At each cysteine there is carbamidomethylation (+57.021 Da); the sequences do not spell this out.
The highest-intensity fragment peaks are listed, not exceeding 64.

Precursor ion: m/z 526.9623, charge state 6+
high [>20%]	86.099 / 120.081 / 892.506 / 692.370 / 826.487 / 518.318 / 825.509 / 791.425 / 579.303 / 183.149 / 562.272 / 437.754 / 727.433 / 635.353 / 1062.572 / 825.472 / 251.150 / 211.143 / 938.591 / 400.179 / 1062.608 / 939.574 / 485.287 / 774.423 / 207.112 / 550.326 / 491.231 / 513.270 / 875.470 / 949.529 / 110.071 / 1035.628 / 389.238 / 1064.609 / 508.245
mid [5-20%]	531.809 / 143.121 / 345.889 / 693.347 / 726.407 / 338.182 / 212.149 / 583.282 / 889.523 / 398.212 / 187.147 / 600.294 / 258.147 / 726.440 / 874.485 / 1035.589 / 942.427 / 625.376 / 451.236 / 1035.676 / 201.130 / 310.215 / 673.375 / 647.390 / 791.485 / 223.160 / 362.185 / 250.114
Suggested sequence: QLHEAIVTLGLAEPSTNISFPLVTVHLEK
Assignment confidence: 90%
Modifications: none; Elemental formula: C144H234N36O43; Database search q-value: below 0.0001; Organism: Homo sapiens; Observed mass: 3155.730 Da; Residues whose order the peaks leave open: Q1-E4, A5-I6, V7-T8, L9-G10, L11-I18, S19-F20, P21-L22, V25-H26, L27-K29
Marked peaks: [(86.099, "imm. L/I"), (110.071, "imm. H"), (120.081, "imm. F"), (183.149, "PL-CO internal"), (211.143, "PL internal"), (251.150, "LH internal"), (258.147, "y2-H2O"), (310.215, "PLV internal"), (338.182, "b6-NH3²⁺"), (362.185, "b3-NH3"), (389.238, "y3"), (491.231, "b4-NH3"), (508.245, "b4"), (513.270, "PSTNI internal"), (518.318, "y9²⁺"), (531.809, "b10²⁺"), (562.272, "b5-NH3"), (625.376, "y5"), (635.353, "y11²⁺"), (647.390, "PLVTVH internal"), (692.370, "b6"), (726.407, "y6"), (774.423, "b7-NH3"), (825.472, "y7"), (874.485, "b8-H2O"), (875.470, "b8-NH3"), (892.506, "b8"), (1035.628, "y9"), (1062.608, "b10")]

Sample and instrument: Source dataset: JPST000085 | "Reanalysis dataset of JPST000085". Organism(s): Homo sapiens. The proteins were cleaved with trypsin. Tandem mass spectra were obtained on TripleTOF 5600.